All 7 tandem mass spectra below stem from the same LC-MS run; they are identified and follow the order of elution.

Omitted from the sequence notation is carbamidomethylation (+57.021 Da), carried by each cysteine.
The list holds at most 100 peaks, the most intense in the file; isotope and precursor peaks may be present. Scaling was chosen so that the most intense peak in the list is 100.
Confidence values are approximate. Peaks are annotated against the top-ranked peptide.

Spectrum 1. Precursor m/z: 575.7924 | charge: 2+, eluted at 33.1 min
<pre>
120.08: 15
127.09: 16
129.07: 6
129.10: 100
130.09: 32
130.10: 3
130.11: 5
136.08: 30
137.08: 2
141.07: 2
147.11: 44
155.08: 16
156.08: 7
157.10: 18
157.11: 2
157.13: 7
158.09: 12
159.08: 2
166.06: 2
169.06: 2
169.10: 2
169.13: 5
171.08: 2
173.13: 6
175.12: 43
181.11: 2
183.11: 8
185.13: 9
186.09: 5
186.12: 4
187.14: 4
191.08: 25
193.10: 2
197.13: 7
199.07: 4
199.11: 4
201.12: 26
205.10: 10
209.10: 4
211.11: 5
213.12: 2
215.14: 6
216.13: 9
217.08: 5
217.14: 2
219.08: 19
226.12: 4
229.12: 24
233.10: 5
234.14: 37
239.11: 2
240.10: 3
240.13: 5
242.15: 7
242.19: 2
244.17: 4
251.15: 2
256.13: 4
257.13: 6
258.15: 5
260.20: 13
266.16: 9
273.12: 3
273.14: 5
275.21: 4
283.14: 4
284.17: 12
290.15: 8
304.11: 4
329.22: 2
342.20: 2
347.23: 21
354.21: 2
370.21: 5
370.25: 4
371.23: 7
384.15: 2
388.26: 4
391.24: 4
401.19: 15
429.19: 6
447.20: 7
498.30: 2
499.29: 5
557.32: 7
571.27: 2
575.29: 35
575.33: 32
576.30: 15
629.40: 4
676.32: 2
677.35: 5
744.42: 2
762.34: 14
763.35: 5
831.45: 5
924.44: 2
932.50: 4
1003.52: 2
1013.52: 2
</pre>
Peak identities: 147.11: y(1), 260.20: y(2), 388.26: y(3), 629.40: y(5), 744.42: y(6), 831.45: y(7), 932.50: y(8), 219.08: b(2), 129.10: y(1)-H2O, 130.09: y(1)-NH3, 242.19: y(2)-H2O, 370.25: y(3)-H2O, 371.23: y(3)-NH3, 498.30: y(4)-H2O, 499.29: y(4)-NH3, 155.08: b(2)-CH4SO, 256.13: b(3)-CH4SO, 571.27: b(6)-CH4SO, 191.08: a(2), 130.11: y(1)-H2O iso1
Top hit: M(ox)ATSDIQQLK (high, 99%)
Calculated mass: 1149.5700 Da

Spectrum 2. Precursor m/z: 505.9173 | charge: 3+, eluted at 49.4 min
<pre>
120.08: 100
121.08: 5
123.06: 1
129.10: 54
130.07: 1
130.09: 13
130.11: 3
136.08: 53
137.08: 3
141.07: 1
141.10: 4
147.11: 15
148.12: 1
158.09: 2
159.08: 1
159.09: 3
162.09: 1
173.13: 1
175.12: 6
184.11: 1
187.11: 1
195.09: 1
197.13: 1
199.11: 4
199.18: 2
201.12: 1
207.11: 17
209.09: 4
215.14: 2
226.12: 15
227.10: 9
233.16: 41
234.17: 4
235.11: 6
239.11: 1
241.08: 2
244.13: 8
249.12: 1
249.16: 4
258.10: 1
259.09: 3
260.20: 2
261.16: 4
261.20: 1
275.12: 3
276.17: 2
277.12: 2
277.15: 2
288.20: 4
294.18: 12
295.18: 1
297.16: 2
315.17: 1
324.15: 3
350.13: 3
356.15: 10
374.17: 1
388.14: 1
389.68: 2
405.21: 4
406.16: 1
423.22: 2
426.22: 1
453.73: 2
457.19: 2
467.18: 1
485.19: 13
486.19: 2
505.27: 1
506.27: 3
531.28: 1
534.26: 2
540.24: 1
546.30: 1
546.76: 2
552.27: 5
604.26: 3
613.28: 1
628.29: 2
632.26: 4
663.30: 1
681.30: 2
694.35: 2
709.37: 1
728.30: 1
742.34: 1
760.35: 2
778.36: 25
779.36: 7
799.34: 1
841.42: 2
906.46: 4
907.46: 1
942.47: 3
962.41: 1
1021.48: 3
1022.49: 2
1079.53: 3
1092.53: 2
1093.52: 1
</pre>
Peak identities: 147.11: y(1), 294.18: y(2), 423.22: y(3), 552.27: y(4), 778.36: y(6), 389.68: y(6)++, 906.46: y(7), 453.73: y(7)++, 1021.48: y(8), 1092.53: y(9), 546.76: y(9)++, 628.29: y(10)++, 261.16: b(2), 129.10: y(1)-H2O, 130.09: y(1)-NH3, 276.17: y(2)-H2O, 277.15: y(2)-NH3, 405.21: y(3)-H2O, 534.26: y(4)-H2O, 663.30: y(5)-H2O, 760.35: y(6)-H2O, 233.16: a(2), 199.11: int(PE-CO), 207.11: int(YA-CO), 209.09: int(PE-H2O), 227.10: int(PE), 235.11: int(YA), 241.08: int(EE-H2O), 244.13: int(DK), 249.12: int(EF-CO), 259.09: int(EE), 277.12: int(EF), 315.17: int(ADK), 350.13: int(YAD), 356.15: int(PEE), 388.14: int(EEE), 406.16: int(EEF), 485.19: int(PEEE), 632.26: int(PEEEF), 120.08: immonium F, 136.08: immonium Y, 121.08: immonium F iso1, 130.11: y(1)-H2O iso1, 137.08: immonium Y iso1, 148.12: y(1) iso1, 234.17: a(2) iso1, 295.18: y(2) iso1, 486.19: int(PEEE) iso1, 779.36: y(6) iso1, 907.46: y(7) iso1, 1022.49: y(8) iso1, 1093.52: y(9) iso1
Top hit: FIYADKPEEEFK (high, 99%)
Calculated mass: 1514.7293 Da

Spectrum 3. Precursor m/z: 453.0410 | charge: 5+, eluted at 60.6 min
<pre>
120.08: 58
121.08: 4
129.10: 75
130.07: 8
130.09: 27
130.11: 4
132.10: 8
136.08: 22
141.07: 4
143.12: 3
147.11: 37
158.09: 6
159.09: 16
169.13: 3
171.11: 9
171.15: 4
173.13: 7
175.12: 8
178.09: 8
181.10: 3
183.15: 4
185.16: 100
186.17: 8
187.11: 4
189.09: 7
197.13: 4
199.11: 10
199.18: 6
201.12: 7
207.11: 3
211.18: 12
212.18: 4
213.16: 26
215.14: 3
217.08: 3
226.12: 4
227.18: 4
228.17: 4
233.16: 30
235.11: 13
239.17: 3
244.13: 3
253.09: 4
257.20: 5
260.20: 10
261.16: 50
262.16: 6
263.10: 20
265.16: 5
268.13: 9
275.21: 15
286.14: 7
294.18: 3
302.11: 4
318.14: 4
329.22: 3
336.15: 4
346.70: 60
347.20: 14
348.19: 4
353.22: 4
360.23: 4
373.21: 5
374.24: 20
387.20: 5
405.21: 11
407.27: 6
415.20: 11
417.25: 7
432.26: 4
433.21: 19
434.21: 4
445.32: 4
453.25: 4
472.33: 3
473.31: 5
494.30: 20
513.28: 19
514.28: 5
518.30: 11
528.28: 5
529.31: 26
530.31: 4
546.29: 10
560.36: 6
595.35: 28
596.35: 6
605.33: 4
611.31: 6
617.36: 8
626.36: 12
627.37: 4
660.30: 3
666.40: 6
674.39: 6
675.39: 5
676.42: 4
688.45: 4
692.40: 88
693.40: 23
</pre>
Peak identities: 147.11: y(1), 275.21: y(2), 560.36: y(4), 675.39: y(5), 261.16: b(2), 374.24: b(3), 473.31: b(4), 129.10: y(1)-H2O, 130.09: y(1)-NH3, 257.20: y(2)-H2O, 233.16: a(2), 445.32: a(4), 120.08: immonium F, 136.08: immonium Y, 159.09: immonium W, 121.08: immonium F iso1, 130.11: y(1)-H2O iso1, 262.16: b(2) iso1
Top hit: FLLVVNAGNHDKDYDWVKK (high, 99%)
Calculated mass: 2260.1641 Da

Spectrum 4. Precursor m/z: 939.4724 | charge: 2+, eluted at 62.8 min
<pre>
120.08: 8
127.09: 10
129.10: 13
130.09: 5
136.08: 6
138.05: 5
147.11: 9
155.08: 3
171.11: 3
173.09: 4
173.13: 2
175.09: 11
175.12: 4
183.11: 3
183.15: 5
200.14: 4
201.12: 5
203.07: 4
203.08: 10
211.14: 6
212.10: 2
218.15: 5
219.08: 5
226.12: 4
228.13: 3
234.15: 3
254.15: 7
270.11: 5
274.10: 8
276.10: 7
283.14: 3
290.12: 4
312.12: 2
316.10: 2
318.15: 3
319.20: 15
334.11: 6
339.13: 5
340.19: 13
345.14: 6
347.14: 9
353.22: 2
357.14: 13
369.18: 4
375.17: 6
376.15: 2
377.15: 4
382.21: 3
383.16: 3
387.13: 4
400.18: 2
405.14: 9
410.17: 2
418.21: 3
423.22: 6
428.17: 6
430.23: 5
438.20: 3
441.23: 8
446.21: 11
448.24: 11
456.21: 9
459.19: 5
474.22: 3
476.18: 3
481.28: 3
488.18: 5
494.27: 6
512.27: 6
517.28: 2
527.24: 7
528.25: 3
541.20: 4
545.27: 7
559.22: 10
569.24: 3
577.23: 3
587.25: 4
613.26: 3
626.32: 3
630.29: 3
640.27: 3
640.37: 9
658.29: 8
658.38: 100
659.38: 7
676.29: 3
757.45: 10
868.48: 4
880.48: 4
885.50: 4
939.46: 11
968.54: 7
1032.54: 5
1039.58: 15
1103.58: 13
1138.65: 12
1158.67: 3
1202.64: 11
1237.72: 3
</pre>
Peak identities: 147.11: y(1), 218.15: y(2), 319.20: y(3), 448.24: y(4), 658.38: y(6), 757.45: y(7), 885.50: y(8), 1032.54: y(9), 1103.58: y(10), 1202.64: y(11), 203.08: b(2), 290.12: b(3), 405.14: b(4), 476.18: b(5), 577.23: b(6), 676.29: b(7), 129.10: y(1)-H2O, 130.09: y(1)-NH3, 200.14: y(2)-H2O, 201.12: y(2)-NH3, 430.23: y(4)-H2O, 640.37: y(6)-H2O, 868.48: y(8)-NH3, 968.54: y(9)-CH4SO, 1039.58: y(10)-CH4SO, 1138.65: y(11)-CH4SO, 1237.72: y(12)-CH4SO, 387.13: b(4)-H2O, 559.22: b(6)-H2O, 658.29: b(7)-H2O, 175.09: a(2), 155.08: int(AT-H2O), 171.11: int(VA), 173.09: int(AT), 183.15: int(PL-CO), 203.07: int(SD), 211.14: int(PL), 219.08: int(MS), 228.13: int(QV), 274.10: int(SDA), 276.10: int(M(ox)Q), 316.10: int(MSD-H2O), 318.15: int(VAM(ox)), 334.11: int(MSD), 340.19: int(PLE), 347.14: int(AM(ox)Q), 375.17: int(M(ox)QV), 441.23: int(PLET), 446.21: int(VAM(ox)Q), 512.27: int(PLETA), 659.38: y(6) iso1
Top hit: AMSDATVVAM(ox)QVPLETAK (high, 99%)
Calculated mass: 1876.9274 Da

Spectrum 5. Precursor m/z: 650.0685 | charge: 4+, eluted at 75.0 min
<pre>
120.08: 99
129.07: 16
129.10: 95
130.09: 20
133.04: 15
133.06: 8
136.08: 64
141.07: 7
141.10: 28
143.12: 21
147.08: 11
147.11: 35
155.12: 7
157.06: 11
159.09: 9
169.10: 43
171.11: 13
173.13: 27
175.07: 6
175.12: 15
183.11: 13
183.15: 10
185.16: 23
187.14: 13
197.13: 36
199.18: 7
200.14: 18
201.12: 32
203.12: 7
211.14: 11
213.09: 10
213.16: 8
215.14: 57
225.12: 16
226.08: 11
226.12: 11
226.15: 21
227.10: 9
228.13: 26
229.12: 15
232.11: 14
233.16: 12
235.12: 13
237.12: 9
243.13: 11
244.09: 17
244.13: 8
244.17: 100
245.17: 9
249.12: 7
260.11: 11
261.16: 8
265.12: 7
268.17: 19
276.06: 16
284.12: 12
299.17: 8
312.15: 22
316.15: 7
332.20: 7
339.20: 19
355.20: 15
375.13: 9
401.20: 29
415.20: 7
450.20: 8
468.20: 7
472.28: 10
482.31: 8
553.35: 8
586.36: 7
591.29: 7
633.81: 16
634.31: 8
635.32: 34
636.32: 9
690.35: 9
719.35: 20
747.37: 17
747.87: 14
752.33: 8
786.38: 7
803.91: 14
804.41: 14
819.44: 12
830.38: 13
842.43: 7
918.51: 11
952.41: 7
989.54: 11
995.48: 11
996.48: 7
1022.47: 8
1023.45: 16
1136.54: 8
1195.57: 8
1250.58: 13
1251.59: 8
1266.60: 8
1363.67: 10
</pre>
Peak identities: 147.11: y(1), 244.17: y(2), 472.28: y(4), 1195.57: y(10), 1266.60: y(11), 633.81: y(11)++, 690.35: y(12)++, 747.37: y(13)++, 803.91: y(14)++, 243.13: b(2), 129.10: y(1)-H2O, 130.09: y(1)-NH3, 226.15: y(2)-H2O, 355.20: y(3)-H2O, 225.12: b(2)-H2O, 312.15: b(3)-H2O, 215.14: a(2), 299.17: int(NLA), 316.15: int(SLD), 375.13: int(DCV), 133.04: immonium C(cam), 245.17: y(2) iso1, 634.31: y(11)++ iso1, 747.87: y(13)++ iso1, 804.41: y(14)++ iso1
Top hit: ELSSSLDCVINLAAEHRDDVEPK (fairly high, 90%)
Calculated mass: 2596.2439 Da

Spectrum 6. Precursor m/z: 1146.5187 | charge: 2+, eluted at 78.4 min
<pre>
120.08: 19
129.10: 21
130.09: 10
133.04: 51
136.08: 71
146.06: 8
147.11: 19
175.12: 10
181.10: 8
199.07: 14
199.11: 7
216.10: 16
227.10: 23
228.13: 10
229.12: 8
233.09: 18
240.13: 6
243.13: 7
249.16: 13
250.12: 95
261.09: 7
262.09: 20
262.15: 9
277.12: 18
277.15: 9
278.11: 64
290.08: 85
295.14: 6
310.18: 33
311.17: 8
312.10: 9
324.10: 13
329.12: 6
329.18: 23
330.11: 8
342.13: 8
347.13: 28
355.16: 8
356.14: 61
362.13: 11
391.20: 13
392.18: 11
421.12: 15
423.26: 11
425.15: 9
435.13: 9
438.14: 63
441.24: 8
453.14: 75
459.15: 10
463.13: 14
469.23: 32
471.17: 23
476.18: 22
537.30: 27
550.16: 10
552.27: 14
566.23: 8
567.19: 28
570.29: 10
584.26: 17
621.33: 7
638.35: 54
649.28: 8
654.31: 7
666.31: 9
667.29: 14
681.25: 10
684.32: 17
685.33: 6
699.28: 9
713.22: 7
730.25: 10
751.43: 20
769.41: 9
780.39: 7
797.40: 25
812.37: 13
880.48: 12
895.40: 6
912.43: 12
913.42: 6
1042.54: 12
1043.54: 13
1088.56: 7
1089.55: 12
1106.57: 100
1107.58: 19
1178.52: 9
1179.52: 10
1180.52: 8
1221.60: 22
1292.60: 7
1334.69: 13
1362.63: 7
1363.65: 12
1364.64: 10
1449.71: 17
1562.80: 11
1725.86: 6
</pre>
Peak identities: 147.11: y(1), 310.18: y(2), 423.26: y(3), 537.30: y(4), 638.35: y(5), 751.43: y(6), 880.48: y(7), 1106.57: y(9), 1221.60: y(10), 1334.69: y(11), 1449.71: y(12), 1562.80: y(13), 1725.86: y(14), 278.11: b(2), 438.14: b(3), 567.19: b(4), 730.25: b(5), 129.10: y(1)-H2O, 130.09: y(1)-NH3, 621.33: y(5)-NH3, 1088.56: y(9)-H2O, 1089.55: y(9)-NH3, 261.09: b(2)-NH3, 421.12: b(3)-NH3, 550.16: b(4)-NH3, 713.22: b(5)-NH3, 250.12: a(2), 199.11: int(PE-CO), 216.10: int(TN), 227.10: int(PE), 228.13: int(NL), 229.12: int(LD), 243.13: int(EI), 249.16: int(YL-CO), 262.09: int(CE-CO), 277.15: int(YL), 290.08: int(CE), 311.17: int(ITN-H2O), 324.10: int(YC), 329.18: int(ITN), 342.13: int(DPE), 356.14: int(PEE), 391.20: int(NLY), 392.18: int(YLD), 435.13: int(YCE-H2O), 453.14: int(YCE), 469.23: int(PEEI), 471.17: int(DPEE), 566.23: int(CEYL), 133.04: immonium C(cam), 136.08: immonium Y, 1107.58: y(9) iso1
Top hit: NYCEYLDLDPEEITNLYK (high, 99%)
Calculated mass: 2291.0304 Da

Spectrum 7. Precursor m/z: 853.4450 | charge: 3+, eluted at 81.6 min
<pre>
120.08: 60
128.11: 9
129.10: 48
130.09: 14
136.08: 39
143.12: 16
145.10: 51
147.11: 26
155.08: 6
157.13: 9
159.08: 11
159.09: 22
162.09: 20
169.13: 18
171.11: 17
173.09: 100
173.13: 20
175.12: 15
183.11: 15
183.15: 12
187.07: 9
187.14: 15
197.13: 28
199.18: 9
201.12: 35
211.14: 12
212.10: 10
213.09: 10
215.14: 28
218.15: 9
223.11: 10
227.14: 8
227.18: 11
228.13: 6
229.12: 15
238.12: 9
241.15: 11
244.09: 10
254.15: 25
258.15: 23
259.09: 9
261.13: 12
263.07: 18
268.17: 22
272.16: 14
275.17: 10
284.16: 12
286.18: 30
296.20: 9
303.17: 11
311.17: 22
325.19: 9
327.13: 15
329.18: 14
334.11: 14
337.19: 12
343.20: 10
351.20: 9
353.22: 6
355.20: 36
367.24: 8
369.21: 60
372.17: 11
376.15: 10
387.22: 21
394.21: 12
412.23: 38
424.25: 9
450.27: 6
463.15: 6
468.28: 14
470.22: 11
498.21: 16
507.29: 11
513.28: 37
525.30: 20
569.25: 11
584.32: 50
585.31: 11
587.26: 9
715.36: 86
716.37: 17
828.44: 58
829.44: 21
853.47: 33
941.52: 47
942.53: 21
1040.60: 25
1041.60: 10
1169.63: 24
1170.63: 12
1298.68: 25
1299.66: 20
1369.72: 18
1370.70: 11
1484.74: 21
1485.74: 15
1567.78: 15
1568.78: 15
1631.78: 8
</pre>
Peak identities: 147.11: y(1), 218.15: y(2), 412.23: y(4), 513.28: y(5), 584.32: y(6), 715.36: y(7), 828.44: y(8), 941.52: y(9), 1040.60: y(10), 1169.63: y(11), 1298.68: y(12), 1369.72: y(13), 1484.74: y(14), 1631.78: y(15), 173.09: b(2), 286.18: b(3), 387.22: b(4), 129.10: y(1)-H2O, 130.09: y(1)-NH3, 201.12: y(2)-NH3, 1567.78: y(15)-CH4SO, 155.08: b(2)-H2O, 268.17: b(3)-H2O, 369.21: b(4)-H2O, 468.28: b(5)-H2O, 525.30: b(6)-H2O, 145.10: a(2), 143.12: int(GI-CO), 159.08: int(GT), 171.11: int(GI), 187.07: int(DA), 187.14: int(LT-CO), 197.13: int(LT-H2O), 199.18: int(LI-CO), 215.14: int(LT), 227.18: int(LI), 228.13: int(GIG), 229.12: int(EV), 254.15: int(IGT-H2O), 258.15: int(TVG), 259.09: int(EE), 261.13: int(IM(ox)), 263.07: int(M(ox)D), 272.16: int(IGT), 329.18: int(GIGT), 334.11: int(M(ox)DA), 376.15: int(IM(ox)D), 463.15: int(M(ox)DAE), 585.31: y(6) iso1, 829.44: y(8) iso1, 942.53: y(9) iso1, 1041.60: y(10) iso1, 1170.63: y(11) iso1, 1485.74: y(14) iso1, 1568.78: y(15)-CH4SO iso1
Top hit: TALTVGIGTIM(ox)DAEEVLIMATGHAK (high, 99%)
Calculated mass: 2557.3132 Da

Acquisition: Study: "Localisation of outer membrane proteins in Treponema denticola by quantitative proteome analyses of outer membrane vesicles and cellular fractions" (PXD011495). Origin (species): Treponema denticola ATCC 35405. Conditions of this sample: strain: ATCC 35405. Proteins were subjected to digestion with trypsin. Acquired on Q Exactive.